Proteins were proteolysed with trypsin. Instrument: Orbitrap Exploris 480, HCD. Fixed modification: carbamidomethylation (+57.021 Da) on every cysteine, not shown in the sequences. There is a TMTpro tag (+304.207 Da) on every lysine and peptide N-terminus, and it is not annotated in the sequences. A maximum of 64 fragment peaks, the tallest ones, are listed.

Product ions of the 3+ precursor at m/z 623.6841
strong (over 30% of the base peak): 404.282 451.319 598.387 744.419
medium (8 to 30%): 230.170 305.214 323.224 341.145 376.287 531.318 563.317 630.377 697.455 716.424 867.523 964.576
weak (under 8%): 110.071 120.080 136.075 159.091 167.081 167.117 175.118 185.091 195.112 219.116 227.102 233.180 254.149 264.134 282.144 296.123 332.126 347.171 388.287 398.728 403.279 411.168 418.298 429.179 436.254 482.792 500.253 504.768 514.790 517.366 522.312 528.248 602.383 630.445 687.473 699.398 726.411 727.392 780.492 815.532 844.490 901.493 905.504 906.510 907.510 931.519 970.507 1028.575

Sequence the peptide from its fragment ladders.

Precursor m/z 623.6841, charge 3+, neutral mass 1868.030 Da.

y ladder, starting at 19.018 for water plus a proton, read from the C-terminus:
y1 451.319: +432.301 = K(+304.21)
y2 598.387: +147.068 = F
y3 697.455: +99.068 = V
y4 844.490: +147.035 = M(+15.99)
y5 931.519: +87.029 = S
y6 1028.575: +97.056 = P
What remains between the final y ion and the whole peptide (MH+)? 840.46 = an open gap

Beginning at a proton (1.007), read the b ions from the N-terminus:
b1 404.282: +403.275 = V with the terminal +304.21
b3 630.377: +226.095 = possibly E + P (order not shown)
b4 744.419: +114.042 = N

From b 744.419, y 1028.575 and the neutral mass: 97.05 = P

From these steps alone: V<226.095>NPPSM[Oxidation]VFK.

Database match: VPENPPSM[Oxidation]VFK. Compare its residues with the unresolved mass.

226.095 Da is PE, whose residues add up to 226.095.
The whole peptide comes to 1868.036 Da, against 1868.030 measured.

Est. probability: 0.99
Marked peaks:
- immonium F, 120.080
- int(PS-H2O), 167.081
- int(PP-CO), 167.117
- int(PS), 185.091
- int(PP), 195.112
- int(PE), 227.102
- int(PPS-H2O), 264.134
- int(PPS), 282.144
- intact tag, 305.214
- int(PSM[Oxidation]), 332.126
- int(PEN), 341.145
- a1, 376.287
- b1, 404.282
- int(PPSM[Oxidation]), 429.179
- y1, 451.319
- y6-CH4SO²⁺, 482.792
- y6²⁺, 514.790
- int(PPSM[Oxidation]V), 528.248
- y7-CH4SO²⁺, 531.318
- y7²⁺, 563.317
- y2, 598.387
- a3, 602.383
- b3, 630.377
- y3, 697.455
- a4, 716.424
- b4-H2O, 726.411
- b4-NH3, 727.392
- b4, 744.419
- y4-CH4SO, 780.492
- y4, 844.490
- y5-CH4SO, 867.523
- y5, 931.519
- y6-CH4SO, 964.576
- y6, 1028.575